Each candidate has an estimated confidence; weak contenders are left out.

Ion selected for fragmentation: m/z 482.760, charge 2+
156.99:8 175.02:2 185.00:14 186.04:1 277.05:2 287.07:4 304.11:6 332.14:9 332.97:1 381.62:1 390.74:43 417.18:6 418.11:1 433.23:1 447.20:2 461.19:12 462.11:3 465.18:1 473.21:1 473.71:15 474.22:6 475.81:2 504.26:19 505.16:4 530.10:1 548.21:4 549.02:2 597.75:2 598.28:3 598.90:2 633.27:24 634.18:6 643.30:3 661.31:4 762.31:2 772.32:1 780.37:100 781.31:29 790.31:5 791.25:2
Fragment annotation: 175.02 [y1], 185.00 [b2], 287.07 [y2-NH3], 332.14 [b3], 390.74 [y6++], 417.18 [y3], 418.11 [y3 isotope], 447.20 [y7++], 461.19 [b4], 462.11 [b4 isotope], 473.71 [precursor-H2O++], 504.26 [y4], 505.16 [y4 isotope], 548.21 [b5], 549.02 [b5 isotope], 633.27 [y5], 634.18 [y5 isotope], 643.30 [b6-H2O], 661.31 [b6], 772.32 [b7-H2O], 780.37 [y6], 781.31 [y6 isotope], 790.31 [b7], 791.25 [b7 isotope]
Candidate: ALFESIER
Confidence: firm
Modified residues: none; Chemical formula: C43H69N11O14; Calculated monoisotopic mass: 963.5025 Da; Explained intensity: 89%; Bond coverage: 7 of 7; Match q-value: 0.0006

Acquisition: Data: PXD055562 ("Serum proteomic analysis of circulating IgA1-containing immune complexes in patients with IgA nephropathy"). The peptides come from proteins digested with trypsin. Data acquired on LTQ Orbitrap Velos. Fragment tolerance: 0.5 m/z.